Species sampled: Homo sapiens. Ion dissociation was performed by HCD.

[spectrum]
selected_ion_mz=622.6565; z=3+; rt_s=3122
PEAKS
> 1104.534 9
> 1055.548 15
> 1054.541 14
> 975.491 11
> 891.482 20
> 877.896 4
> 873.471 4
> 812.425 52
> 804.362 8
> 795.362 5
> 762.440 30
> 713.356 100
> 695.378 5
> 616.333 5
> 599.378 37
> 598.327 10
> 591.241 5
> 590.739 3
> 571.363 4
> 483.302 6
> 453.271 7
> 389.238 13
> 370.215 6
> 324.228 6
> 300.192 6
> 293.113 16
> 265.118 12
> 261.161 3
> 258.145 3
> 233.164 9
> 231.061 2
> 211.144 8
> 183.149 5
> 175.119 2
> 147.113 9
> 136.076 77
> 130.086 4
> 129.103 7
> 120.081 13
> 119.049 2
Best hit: RNVLDDVYEYPILEK (confidence 0.99)
Mods: none | Elemental formula: C85H132N20O27 | Share of listed intensity explained: 88% | Taxon: Homo sapiens | Order not shown by the fragments: R1-V3, P11-I12, L13-E14
Marked peaks:
- 147.113: y1
- 389.238: y3
- 599.378: y5
- 300.192: y5^2
- 762.440: y6
- 891.482: y7
- 1054.541: y8
- 370.215: b3
- 483.302: b4
- 598.327: b5
- 713.356: b6
- 812.425: b7
- 975.491: b8
- 1104.534: b9
- 129.103: y1-18
- 130.086: y1-17
- 258.145: y2-18
- 873.471: y7-18
- 183.149: int. PI-28
- 211.144: int. PI
- 231.061: int. DD
- 265.118: int. YE-28
- 293.113: int. YE
- 324.228: int. PIL
- 453.271: int. PILE
- 136.076: immonium Y
- 1055.548: y8 M+1